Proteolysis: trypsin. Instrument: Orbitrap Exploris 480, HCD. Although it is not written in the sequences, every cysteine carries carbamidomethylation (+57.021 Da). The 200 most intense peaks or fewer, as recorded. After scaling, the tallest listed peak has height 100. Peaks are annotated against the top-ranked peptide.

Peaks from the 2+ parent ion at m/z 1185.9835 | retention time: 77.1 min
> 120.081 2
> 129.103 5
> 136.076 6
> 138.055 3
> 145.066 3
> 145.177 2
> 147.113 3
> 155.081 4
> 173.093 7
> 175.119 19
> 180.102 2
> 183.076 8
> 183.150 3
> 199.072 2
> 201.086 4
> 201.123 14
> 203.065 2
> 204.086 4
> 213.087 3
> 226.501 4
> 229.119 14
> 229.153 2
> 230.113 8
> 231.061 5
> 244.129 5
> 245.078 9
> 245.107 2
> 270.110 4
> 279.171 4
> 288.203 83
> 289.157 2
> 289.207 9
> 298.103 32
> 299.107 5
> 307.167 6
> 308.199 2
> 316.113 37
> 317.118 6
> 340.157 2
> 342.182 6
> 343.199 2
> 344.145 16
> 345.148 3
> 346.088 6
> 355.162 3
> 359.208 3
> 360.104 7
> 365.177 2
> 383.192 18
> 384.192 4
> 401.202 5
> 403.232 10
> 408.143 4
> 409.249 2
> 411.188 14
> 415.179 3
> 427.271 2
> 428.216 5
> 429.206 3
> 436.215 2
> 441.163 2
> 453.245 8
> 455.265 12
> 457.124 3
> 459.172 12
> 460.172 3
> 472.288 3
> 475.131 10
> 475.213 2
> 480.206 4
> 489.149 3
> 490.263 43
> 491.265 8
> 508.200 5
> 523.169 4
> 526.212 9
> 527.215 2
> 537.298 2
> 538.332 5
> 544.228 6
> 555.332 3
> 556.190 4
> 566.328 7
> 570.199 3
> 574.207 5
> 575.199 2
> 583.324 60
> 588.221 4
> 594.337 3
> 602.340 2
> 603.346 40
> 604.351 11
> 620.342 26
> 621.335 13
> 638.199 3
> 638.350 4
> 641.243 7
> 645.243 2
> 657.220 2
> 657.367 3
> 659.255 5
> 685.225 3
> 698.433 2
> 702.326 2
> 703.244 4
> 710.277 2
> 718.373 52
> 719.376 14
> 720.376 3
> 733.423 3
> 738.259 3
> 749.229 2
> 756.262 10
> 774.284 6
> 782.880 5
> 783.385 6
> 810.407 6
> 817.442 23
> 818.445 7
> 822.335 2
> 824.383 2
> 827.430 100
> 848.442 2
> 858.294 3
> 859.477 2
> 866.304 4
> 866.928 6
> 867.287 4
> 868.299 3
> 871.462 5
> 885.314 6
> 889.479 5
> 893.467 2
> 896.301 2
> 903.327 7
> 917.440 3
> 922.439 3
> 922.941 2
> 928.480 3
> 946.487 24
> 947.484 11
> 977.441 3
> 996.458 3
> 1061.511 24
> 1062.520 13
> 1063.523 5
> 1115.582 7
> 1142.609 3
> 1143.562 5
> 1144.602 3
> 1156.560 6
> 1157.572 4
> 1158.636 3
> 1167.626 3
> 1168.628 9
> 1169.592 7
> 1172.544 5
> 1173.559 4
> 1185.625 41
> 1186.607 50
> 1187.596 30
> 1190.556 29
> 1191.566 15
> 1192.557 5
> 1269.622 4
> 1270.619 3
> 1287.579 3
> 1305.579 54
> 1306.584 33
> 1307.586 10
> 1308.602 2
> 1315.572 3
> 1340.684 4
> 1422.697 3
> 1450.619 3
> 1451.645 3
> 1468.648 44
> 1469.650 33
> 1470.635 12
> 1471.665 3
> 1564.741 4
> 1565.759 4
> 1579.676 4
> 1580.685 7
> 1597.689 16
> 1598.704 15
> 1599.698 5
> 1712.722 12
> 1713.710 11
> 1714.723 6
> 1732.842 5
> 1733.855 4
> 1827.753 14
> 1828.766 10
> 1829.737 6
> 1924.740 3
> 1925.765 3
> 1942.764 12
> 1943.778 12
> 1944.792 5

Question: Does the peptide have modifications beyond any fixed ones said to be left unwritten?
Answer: No, there is none to report.

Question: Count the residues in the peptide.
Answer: Number of residues: 20.

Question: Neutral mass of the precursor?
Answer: It is 2369.952 Da, since (m/z − 1.00728) × 2 gives that value.

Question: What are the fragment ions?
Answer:
y1: 175.119
y2: 288.203
y3: 403.232
y4: 490.263
y5: 603.346
y6: 718.373
y7: 817.442
y8: 946.487
y9: 1061.511
y10: 1190.556
y11: 1305.579
y12: 1468.648
y13: 1597.689
y14: 1712.722
y15: 1827.753
y16: 1942.764
b2: 201.086
b3: 316.113
b4: 429.206
b5: 544.228
b6: 659.255
b7: 774.284
b8: 903.327
y8-H2O: 928.480
y10-H2O: 1172.544
y11-H2O: 1287.579
y12-H2O: 1450.619
y12-NH3: 1451.645
y13-H2O: 1579.676
y13-NH3: 1580.685
y16-H2O: 1924.740
b2-H2O: 183.076
b3-H2O: 298.103
b4-H2O: 411.188
b5-H2O: 526.212
b6-H2O: 641.243
b7-H2O: 756.262
b8-H2O: 885.314
a2: 173.093
a4: 401.202
internal IS: 201.123
internal SD: 203.065
internal DL: 229.119
internal DD: 231.061
internal DE: 245.078
internal DLD: 344.145
internal DDD: 346.088
internal DDE: 360.104
internal DEY: 408.143
internal DLDD: 459.172
internal DDDE: 475.131
internal DEDE: 489.149
internal DDEY: 523.169
imm. Y: 136.076
y2 M+1: 289.207
b3-H2O M+1: 299.107
b3 M+1: 317.118
internal DLD M+1: 345.148
internal DLDD M+1: 460.172
y4 M+1: 491.265
b5-H2O M+1: 527.215
y5 M+1: 604.351
y6 M+1: 719.376
y6 M+2: 720.376
y7 M+1: 818.445
y8 M+1: 947.484
y9 M+1: 1062.520
y9 M+2: 1063.523
y10 M+1: 1191.566
y11 M+1: 1306.584
y11 M+2: 1307.586
y12 M+1: 1469.650
y13 M+1: 1598.704
y13 M+2: 1599.698
y15 M+1: 1828.766
y16 M+1: 1943.778
y16 M+2: 1944.792

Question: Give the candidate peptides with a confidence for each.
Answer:
#1 EADLDDDEYDEDEVDISDLR (0.99)